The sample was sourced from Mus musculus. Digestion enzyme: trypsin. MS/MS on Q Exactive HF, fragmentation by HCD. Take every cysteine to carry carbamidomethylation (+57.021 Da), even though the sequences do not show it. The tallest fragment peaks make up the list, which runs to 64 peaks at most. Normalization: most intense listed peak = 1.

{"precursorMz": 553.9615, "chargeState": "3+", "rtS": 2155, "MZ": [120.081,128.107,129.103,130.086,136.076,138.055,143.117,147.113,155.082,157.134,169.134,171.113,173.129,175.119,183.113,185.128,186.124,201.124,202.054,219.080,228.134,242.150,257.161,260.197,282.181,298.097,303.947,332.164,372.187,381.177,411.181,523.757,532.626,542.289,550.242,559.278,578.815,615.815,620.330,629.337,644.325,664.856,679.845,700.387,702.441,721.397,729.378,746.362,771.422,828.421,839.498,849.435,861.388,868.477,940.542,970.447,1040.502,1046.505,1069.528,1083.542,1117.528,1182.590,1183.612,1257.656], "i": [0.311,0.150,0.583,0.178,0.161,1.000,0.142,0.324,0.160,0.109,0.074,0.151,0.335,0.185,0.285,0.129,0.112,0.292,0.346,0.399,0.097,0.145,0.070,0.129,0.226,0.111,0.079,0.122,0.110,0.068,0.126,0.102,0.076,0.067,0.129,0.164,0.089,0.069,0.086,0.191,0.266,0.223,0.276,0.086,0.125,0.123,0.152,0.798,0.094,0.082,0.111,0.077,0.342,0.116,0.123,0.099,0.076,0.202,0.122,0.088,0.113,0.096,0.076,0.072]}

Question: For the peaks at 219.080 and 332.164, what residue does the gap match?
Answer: A difference of 113.084 is observed; it matches leucine or isoleucine (L/I), residue mass 113.084.

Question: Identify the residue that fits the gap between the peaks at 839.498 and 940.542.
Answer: The gap is 101.044, which matches threonine (T), residue mass 101.048.

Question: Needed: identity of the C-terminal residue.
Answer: Lysine, symbol K.

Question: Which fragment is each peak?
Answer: 147.113 -> y(1), 260.197 -> y(2), 702.441 -> y(6), 839.498 -> y(7), 940.542 -> y(8), 578.815 -> y(10)++, 629.337 -> y(11)++, 664.856 -> y(12)++, 721.397 -> y(13)++, 219.080 -> b(2), 332.164 -> b(3), 129.103 -> y(1)-H2O, 130.086 -> y(1)-NH3, 620.330 -> y(11)-H2O++, 155.082 -> b(2)-CH4SO, 532.626 -> parent-CH4SO+++

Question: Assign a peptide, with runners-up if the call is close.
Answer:
- AM(+15.99)IATSETHTELVIK [99%]
Probable second peptide in the scan: VTVAGLAGKDPVQCSR [z=3] - 175.119 -> y(1), 201.124 -> b(2), 550.242 -> y(4), 746.362 -> y(6), 861.388 -> y(7), 1046.505 -> y(9)